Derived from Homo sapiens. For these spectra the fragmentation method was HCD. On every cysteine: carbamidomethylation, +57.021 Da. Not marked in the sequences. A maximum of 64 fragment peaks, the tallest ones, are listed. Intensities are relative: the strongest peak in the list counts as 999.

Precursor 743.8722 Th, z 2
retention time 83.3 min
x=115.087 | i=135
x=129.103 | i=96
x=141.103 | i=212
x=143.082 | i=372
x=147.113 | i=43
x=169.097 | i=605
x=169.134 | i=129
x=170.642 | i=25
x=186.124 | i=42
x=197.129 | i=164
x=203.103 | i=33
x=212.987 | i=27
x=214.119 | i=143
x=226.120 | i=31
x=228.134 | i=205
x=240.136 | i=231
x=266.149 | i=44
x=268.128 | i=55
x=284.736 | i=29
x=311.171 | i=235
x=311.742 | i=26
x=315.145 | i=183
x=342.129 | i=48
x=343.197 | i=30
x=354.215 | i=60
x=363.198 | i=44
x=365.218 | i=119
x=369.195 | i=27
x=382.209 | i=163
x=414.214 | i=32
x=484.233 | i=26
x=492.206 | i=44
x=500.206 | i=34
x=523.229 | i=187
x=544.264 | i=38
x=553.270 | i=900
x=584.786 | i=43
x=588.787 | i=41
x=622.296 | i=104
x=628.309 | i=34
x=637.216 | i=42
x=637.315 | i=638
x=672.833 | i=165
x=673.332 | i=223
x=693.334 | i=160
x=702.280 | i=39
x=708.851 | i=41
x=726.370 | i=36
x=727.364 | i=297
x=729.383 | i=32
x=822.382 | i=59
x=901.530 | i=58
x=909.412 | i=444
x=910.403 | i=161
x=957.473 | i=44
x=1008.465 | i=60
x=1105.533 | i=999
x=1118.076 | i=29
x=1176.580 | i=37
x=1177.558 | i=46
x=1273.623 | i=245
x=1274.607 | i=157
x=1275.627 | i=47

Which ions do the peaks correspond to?
y3 363.198
y4 523.229
y5 622.296
y6 693.334
y7 822.382
y8 909.412
y10 1105.533
y10^2+ 553.270
y11^2+ 588.787
y12 1273.623
y12^2+ 637.315
y13^2+ 672.833
b2 143.082
b3 214.119
b4 311.171
b5 382.209
y10-H2O^2+ 544.264
y12-H2O^2+ 628.309
a2 115.087
a3 186.124
a5 354.215
internal AP-CO 141.103
internal AP 169.097
internal PV-CO 169.134
internal PV 197.129
internal AAP 240.136
internal PAP 266.149
internal PAPV 365.218
y13^2+ M+1 673.332

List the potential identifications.
AAAPAPVSEAVCRTS
Match confidence: very high

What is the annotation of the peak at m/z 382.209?
At m/z 382.209: b5, corresponding to the first 5 residues (AAAPA), charge 1+.

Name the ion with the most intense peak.
Peak at m/z 1105.533, assigned y10: the last 10 residues (PVSEAVCRTS), charge 1+.

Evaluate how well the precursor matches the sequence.
The calculated m/z is 743.8696, so the error is +3.5 ppm.

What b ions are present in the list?
b2, b3, b4 and b5.